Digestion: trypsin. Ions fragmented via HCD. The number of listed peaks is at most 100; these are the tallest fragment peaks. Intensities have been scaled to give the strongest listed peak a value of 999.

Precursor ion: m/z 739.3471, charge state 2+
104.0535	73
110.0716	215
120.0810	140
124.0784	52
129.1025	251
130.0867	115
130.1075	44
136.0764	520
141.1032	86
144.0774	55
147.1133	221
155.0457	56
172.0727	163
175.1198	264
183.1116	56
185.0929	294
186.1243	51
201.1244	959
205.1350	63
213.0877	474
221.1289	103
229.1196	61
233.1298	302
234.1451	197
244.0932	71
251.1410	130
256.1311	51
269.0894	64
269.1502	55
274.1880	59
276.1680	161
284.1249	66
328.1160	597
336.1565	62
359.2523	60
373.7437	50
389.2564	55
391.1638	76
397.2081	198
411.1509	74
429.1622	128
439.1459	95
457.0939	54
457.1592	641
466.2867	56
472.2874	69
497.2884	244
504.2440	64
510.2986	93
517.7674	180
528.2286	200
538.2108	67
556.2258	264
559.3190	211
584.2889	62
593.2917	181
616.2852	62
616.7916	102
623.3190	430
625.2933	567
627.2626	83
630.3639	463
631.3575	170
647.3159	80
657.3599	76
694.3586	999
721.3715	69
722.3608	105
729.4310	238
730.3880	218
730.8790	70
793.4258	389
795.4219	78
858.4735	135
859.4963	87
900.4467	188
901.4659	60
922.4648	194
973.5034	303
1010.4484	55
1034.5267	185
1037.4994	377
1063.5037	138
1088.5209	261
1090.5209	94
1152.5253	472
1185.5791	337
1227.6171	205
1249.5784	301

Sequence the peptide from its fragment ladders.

Given a precursor m/z of 739.3471 and a charge of 2+, the neutral mass equals 1476.680 Da.

Stepping through the y ions from the C-terminus, beginning from water plus a proton (19.018):
y1 175.1198: +156.1020 = R
y2 276.1680: +101.0482 = T
y3 389.2564: +113.0884 = L/I
y5 623.3190: +234.0626 = perhaps C + M, or M(+15.99) + S (order unknown)
y6 694.3586: +71.0396 = A
y7 793.4258: +99.0672 = V
y8 922.4648: +129.0390 = E
y9 1037.4994: +115.0346 = D
y10 1152.5253: +115.0259 = D
y11 1249.5784: +97.0531 = P
Intact peptide (MH+) less the final y ion: 228.11 = perhaps D + L/I, or E + V, or M + P (order unknown)

We read the b series from the N-terminus, starting from a proton (1.007):
b2 229.1196: +228.1123 = perhaps D + L/I, or E + V, or M + P (order unknown)
b(n) 556.2258: +327.1062 = a stretch that the mass alone does not identify

From these steps alone: (228.1123 Da)PDDEVA(234.0626 Da)LTR. L = Leu or Ile.

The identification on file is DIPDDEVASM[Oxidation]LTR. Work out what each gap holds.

228.1123 = DI (calculated 228.111)
234.0626 = SM[Oxidation] (calculated 234.067)
The whole peptide comes to 1476.677 Da, against 1476.680 measured.

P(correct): 0.99
Peak labels:
694.3586	y6
201.1244	a2
457.1592	int(PDDE)
328.1160	int(PDD)
625.2933	y11++
1152.5253	y10
630.3639	y6-CH4SO
623.3190	y5
793.4258	y7
1037.4994	y9
1185.5791	y11-CH4SO
973.5034	y9-CH4SO
1249.5784	y11
175.1198	y1
556.2258	b5
1088.5209	y10-CH4SO
729.4310	y7-CH4SO
559.3190	y5-CH4SO
528.2286	a5
922.4648	y8
593.2917	y11-CH4SO++
276.1680	y2
858.4735	y8-CH4SO
627.2626	int(PDDEVA)
104.0535	imm. M
472.2874	y4-CH4SO
538.2108	b5-H2O
616.2852	y11-H2O++
229.1196	b2
389.2564	y3